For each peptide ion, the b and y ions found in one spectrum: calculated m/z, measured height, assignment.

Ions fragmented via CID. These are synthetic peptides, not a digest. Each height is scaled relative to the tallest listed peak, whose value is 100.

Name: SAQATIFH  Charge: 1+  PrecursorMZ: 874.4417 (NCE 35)
287.135 9 b3
303.145 56 y2
358.172 12 b4
416.229 41 y3
459.220 24 b5
517.277 29 y4
572.304 59 b6
588.314 50 y5
716.373 29 y6
719.372 100 b7
787.410 9 y7

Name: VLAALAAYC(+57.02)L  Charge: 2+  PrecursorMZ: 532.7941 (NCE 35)
213.160 6 b2
284.197 7 b3
292.133 58 y2
355.234 15 b4
455.196 91 y3
468.318 95 b5
526.233 33 y4
539.355 38 b6
597.270 97 y5
610.392 100 b7
710.354 15 y6
773.456 32 b8
781.391 7 y7
852.428 5 y8
933.486 32 b9

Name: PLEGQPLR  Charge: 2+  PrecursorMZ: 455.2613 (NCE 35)
175.119 3 y1
211.144 23 b2
340.187 15 b3
385.256 24 y3
397.208 2 b4
406.735 2 y7^2
513.314 4 y4
525.267 9 b5
570.336 35 y5
699.378 100 y6
735.404 2 b7
812.462 16 y7

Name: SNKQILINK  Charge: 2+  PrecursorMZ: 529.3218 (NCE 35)
202.082 10 b2
244.166 20 y4^2
261.156 60 y2
330.177 12 b3
342.706 3 b6^2
364.737 1 y6^2
374.240 48 y3
399.248 2 b7^2
428.784 79 y7^2
456.269 4 b8^2
458.236 34 b4
485.806 23 y8^2
487.324 79 y4
571.320 29 b5
600.408 69 y5
684.404 33 b6
728.466 100 y6
797.488 51 b7
856.561 32 y7
911.531 18 b8

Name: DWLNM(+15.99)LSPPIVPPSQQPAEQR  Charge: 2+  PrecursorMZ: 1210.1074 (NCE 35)
600.310 5 y5
728.369 2 y6
772.415 5 y14^2
789.360 3 b6
856.427 1 y7
876.392 10 b7
943.459 1 y8
1040.512 2 y9
1137.565 100 y10
1152.594 1 y20^2
1183.582 11 b10
1236.633 15 y11
1282.650 45 b11
1446.770 2 y13
1543.823 38 y14
1630.855 6 y15
1819.905 4 b16

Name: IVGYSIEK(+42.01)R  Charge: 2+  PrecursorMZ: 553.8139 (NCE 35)
175.119 1 y1
213.160 18 b2
270.181 6 b3
345.224 7 y2
433.245 9 b4
447.738 9 y7^2
474.267 17 y3
497.272 10 y8^2
520.277 3 b5
587.351 12 y4
633.361 4 b6
674.383 46 y5
762.403 3 b7
837.446 7 y6
894.468 100 y7
932.509 3 b8
993.536 3 y8

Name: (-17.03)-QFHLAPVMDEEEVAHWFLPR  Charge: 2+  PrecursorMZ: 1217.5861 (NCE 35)
385.256 3 y3
396.167 39 b3
509.251 47 b4
532.324 11 y4
580.288 57 b5
677.341 2 b6
718.404 28 y5
776.409 8 b7
829.885 1 y13^2
855.462 29 y6
879.419 2 y14^2
907.449 4 b8
926.500 34 y7
927.946 26 y15^2
963.464 20 y16^2
1020.006 11 y17^2
1022.476 16 b9
1025.568 19 y8
1082.004 3 b18^2
1088.536 14 y18^2
1151.519 6 b10
1154.611 14 y9
1280.562 7 b11
1283.653 12 y10
1409.604 11 b12
1412.696 32 y11
1508.673 15 b13
1527.723 20 y12
1579.710 13 b14
1658.763 19 y13
1716.769 11 b15
1757.832 3 y14
1854.884 100 y15
1902.848 5 b16
1925.921 20 y16

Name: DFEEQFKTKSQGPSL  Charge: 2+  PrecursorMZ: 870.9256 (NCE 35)
263.103 3 b2
316.187 10 y3
373.208 13 y4
392.145 8 b3
409.224 1 y8^2
473.272 2 y9^2
501.267 7 y5
513.232 2 b8^2
521.188 13 b4
546.806 3 y10^2
588.299 14 y6
610.835 6 y11^2
620.796 2 b10^2
649.246 11 b5
675.357 15 y12^2
684.825 4 b11^2
713.336 2 b12^2
716.394 24 y7
739.878 14 y13^2
761.862 4 b13^2
796.315 40 b6
805.378 36 b14^2
813.412 89 y14^2
817.441 100 y8
924.410 4 b7
945.536 42 y9
1025.457 18 b8
1092.605 33 y10
1153.552 25 b9
1220.663 8 y11
1240.584 7 b10
1349.706 5 y12
1368.643 20 b11
1425.664 14 b12